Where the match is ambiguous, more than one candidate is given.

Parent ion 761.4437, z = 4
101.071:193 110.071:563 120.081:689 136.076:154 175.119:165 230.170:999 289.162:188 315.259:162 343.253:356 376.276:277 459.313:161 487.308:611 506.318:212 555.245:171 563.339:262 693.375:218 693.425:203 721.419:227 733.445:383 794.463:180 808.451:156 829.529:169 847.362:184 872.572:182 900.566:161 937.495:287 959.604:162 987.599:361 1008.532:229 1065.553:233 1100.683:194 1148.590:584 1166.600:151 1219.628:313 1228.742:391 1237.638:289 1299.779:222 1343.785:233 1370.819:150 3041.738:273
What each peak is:
| m/z | ion |
|---|---|
| 101.071 | imm(Q) |
| 230.170 | intact tag |
| 376.276 | y1 |
| 733.445 | b10-H2O 2+ |
| 829.529 | b3 |
| 872.572 | a4 |
| 900.566 | b4 |
| 959.604 | a5 |
| 987.599 | b5 |
| 1100.683 | b6 |
| 1228.742 | b7 |
| 1299.779 | b8 |
| 1343.785 | y10 |
| 1370.819 | b9 |
Proposed sequence: [+229.1629]-K[+229.1629]QNASLQAAITDAEQRGELALK[+229.1629]
Conf.: highly likely
PTMs: a TMT 6/10/11-plex tag on the N-terminus, a TMT 6/10/11-plex tag on K1 and a TMT 6/10/11-plex tag on K22
Calculated mass: 3041.7442 Da
Explained intensity: 36%
Bonds covered: 9 of 21
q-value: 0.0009
Protein: Keratin, type II cytoskeletal 78 (KRT78, Q8N1N4)
Protein positions: 348-369
Neutral mass: 3041.746 Da
Order not fixed by the main ion series: K1-N3, I10-D12, A13-L21

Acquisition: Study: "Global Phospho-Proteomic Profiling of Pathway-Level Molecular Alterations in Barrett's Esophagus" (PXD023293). Derived from Homo sapiens. Sample details: material: esophageal biopsy; multiplexed: Barrett's esophagus, paired adjacent normal and non-Barrett's control biopsies. The digesting enzyme was trypsin. Analysis was carried out on Q Exactive HF-X. The peak lists were processed by MaxQuant, which moves fragments of known charge to their 1+ m/z.